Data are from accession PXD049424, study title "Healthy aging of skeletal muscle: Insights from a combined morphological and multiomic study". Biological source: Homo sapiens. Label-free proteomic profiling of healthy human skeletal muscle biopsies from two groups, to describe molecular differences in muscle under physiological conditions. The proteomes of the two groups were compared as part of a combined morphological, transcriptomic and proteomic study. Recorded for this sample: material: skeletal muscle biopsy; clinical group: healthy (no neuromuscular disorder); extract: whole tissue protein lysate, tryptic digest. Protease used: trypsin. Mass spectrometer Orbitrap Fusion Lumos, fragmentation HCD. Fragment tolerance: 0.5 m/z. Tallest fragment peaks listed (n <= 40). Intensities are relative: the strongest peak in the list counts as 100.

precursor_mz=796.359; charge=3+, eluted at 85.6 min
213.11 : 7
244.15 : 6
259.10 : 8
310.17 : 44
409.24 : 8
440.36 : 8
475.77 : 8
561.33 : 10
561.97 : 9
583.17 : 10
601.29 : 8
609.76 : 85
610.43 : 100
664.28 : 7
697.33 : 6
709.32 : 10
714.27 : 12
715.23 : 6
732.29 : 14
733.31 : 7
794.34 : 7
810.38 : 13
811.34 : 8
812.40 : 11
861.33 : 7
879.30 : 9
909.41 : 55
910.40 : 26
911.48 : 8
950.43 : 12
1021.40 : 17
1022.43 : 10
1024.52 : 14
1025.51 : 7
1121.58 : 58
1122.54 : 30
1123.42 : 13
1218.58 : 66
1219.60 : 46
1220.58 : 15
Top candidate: EEVDQMFAAFPPDVTGNLDYK picked at isotope +1
Match confidence: moderate, 80%
Next best: another sequence or form - very low, 20%
Neutral mass: 2386.055 Da (M+1 peak)
Explained peaks:
213.11,y3²⁺
259.10,b2
310.17,y2
440.36,b7²⁺
475.77,b8²⁺
561.33,y10²⁺
583.17,b5-H2O
609.76,y11²⁺
709.32,y6
714.27,b6-H2O
732.29,b6
733.31,b6 13C
810.38,y7
811.34,y7 13C
861.33,b7-H2O
879.30,b7
909.41,y8
910.40,y8 13C
950.43,b8
1021.40,b9
1022.43,b9 13C
1024.52,y9
1025.51,y9 13C
1121.58,y10
1122.54,y10 13C
1218.58,y11
1219.60,y11 13C